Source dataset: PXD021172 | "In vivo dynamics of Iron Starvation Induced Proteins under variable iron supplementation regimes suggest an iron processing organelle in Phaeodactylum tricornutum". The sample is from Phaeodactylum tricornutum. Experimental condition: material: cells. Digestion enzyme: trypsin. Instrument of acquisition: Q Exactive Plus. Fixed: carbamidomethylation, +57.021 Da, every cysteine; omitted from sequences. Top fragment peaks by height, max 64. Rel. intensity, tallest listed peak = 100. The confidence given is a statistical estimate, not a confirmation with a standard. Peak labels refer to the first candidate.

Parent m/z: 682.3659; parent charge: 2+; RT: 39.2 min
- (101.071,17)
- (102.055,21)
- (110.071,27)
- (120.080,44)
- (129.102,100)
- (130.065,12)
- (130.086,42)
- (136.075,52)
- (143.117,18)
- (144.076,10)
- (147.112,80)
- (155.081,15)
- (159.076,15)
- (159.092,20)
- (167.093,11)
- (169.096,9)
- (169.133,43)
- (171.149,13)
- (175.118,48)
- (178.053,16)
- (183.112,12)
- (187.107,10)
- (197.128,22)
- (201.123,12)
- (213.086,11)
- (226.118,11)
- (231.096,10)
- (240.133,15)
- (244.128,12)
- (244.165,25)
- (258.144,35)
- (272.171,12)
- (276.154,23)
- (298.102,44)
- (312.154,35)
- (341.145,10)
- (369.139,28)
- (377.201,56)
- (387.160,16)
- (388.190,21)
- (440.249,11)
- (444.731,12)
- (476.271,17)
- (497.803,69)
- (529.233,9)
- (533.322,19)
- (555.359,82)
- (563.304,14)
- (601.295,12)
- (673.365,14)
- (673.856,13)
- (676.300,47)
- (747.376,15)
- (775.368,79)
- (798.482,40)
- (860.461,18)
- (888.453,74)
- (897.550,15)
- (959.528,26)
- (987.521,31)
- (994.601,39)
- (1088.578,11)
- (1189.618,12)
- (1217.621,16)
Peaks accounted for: 147.112 = y1 +K; 276.154 = y2 +E; 377.201 = y3 +T; 476.271 = y4 +V; 387.160 = b3 +RDD; 529.233 = b5 +AA; 676.300 = b6 +F; 775.368 = b7 +V; 388.190 = b7²⁺; 888.453 = b8 +L; 444.731 = b8²⁺; 987.521 = b9 +V; 1088.578 = b10 +T; 1217.621 = b11 +E; 129.102 = y1-H2O; 130.086 = y1-NH3; 258.144 = y2-H2O; 1189.618 = y11-H2O; 747.376 = a7; 860.461 = a8; 959.528 = a9; 673.365 = prec-H2O²⁺; 673.856 = prec-NH3²⁺; 102.055 = E immonium; 120.080 = F immonium
Proposed peptide: RDDAAFVLVTEK
Probability: 99%
Other candidates: none
PTMs: none
Monoisotopic mass: 1362.7143 Da
Precursor mass error: +2.1 ppm
Share of listed intensity explained: 48%
Bond coverage: 8 of 11
Protein: Homoserine dehydrogenase (PTTT1_LOCUS54765, A0A8J9TFZ9)
Measured neutral mass: 1362.717 Da